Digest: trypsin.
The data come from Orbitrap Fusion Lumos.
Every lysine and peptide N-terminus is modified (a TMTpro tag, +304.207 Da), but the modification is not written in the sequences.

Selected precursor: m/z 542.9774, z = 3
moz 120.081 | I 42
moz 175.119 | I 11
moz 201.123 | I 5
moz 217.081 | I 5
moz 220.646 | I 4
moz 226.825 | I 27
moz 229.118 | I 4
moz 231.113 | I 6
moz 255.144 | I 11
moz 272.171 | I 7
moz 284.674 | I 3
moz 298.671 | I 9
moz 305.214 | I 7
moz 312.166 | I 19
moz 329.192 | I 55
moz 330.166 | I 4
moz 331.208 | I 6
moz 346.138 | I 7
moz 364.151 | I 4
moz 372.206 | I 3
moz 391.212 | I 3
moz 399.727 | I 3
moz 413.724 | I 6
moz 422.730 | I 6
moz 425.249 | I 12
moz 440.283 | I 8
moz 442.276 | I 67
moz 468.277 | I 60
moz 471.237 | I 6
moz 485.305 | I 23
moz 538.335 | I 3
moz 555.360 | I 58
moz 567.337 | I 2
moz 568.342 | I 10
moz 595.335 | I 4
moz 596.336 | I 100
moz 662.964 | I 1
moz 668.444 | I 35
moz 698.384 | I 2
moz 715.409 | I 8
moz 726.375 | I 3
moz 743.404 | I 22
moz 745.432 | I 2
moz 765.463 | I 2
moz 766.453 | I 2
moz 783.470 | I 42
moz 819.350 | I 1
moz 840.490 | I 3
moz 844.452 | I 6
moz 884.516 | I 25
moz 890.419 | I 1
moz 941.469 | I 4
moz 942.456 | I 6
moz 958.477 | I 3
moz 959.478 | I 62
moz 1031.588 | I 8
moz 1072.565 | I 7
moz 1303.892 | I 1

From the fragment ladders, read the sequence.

The neutral mass calculated from the precursor m/z 542.9774 and charge 3+ is 1625.910 Da.

y series | from C-terminus | start H2O + H+ (19.018):
y1 175.119: +156.101 = R
y2 272.171: +97.052 = P
y3 329.192: +57.021 = G
y4 442.276: +113.084 = L/I
y5 555.360: +113.084 = L/I
y6 668.444: +113.084 = L/I
y7 783.470: +115.026 = D
y8 884.516: +101.046 = T
y9 1031.588: +147.072 = F
Last y ion to MH+: 595.33 = a gap, perhaps Q + Y, after taking off the terminal +304.21

b-ion series, N-terminus onward, starting at 1.007 (a proton):
b1 468.277: +467.270 = Y with the terminal +304.21
b2 596.336: +128.059 = Q
b3 743.404: +147.068 = F
b4 844.452: +101.048 = T
b5 959.478: +115.026 = D
b6 1072.565: +113.087 = L/I

The match is the peptide YQFTDILLGPR. Its calculated mass is 1625.910 Da. The steps do not tell L from I, so the letters chosen there are not shown by the ladders.

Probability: 99%
Peak labels: b2 = 596.34, y4 = 442.28, b5 = 959.48, b1 = 468.28, y5 = 555.36, y3 = 329.19, F immonium = 120.08, y7 = 783.47, y6 = 668.44, y8 = 884.52, b3 = 743.40, y3-17 = 312.17, y4-17 = 425.25, y2-17 = 255.14, y1 = 175.12, a2 = 568.34, a1 = 440.28, y9 = 1031.59, a3 = 715.41, y2 = 272.17, whole tag = 305.21, int(FTD-18) = 346.14, b6 = 1072.57, b4 = 844.45, b5-17 = 942.46, int(DI-28) = 201.12, int(TD) = 217.08, b5-18 = 941.47, int(TDI) = 330.17, int(FTD) = 364.15, int(DI) = 229.12, b3-17 = 726.38, y5-17 = 538.34, y7-18 = 765.46